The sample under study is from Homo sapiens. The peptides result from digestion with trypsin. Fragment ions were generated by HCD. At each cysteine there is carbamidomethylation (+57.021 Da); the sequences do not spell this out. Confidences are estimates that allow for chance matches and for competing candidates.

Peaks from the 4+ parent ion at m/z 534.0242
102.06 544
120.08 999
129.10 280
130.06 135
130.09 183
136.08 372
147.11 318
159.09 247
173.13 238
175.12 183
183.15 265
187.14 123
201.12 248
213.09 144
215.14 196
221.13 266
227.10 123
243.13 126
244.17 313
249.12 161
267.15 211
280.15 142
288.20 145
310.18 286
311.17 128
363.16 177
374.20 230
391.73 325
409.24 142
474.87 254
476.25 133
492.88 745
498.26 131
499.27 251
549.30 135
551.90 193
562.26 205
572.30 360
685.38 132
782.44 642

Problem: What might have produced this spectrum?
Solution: TFNLTAGSLESTEPIYVYK - 99%

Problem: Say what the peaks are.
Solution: y1 at 147.11 | y2 at 310.18 | y3 at 409.24 | y4 at 572.30 | y5 at 685.38 | y6 at 782.44 | y6++ at 391.73 | b2 at 249.12 | b3 at 363.16 | b4 at 476.25 | y1-H2O at 129.10 | y1-NH3 at 130.09 | a2 at 221.13 | internal-SL-CO at 173.13 | internal-LT-CO at 187.14 | internal-SL at 201.12 | internal-LT at 215.14 | internal-EP at 227.10 | internal-LE at 243.13 | internal-PIY at 374.20 | immonium E at 102.06 | immonium F at 120.08 | immonium Y at 136.08

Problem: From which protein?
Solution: Pyridoxal-dependent decarboxylase domain-containing protein 1 (PDXDC1, Q6P996), residues 662 to 680.

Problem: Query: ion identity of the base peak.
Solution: m/z 120.08 is identified as immonium F, representing the immonium ion of phenylalanine.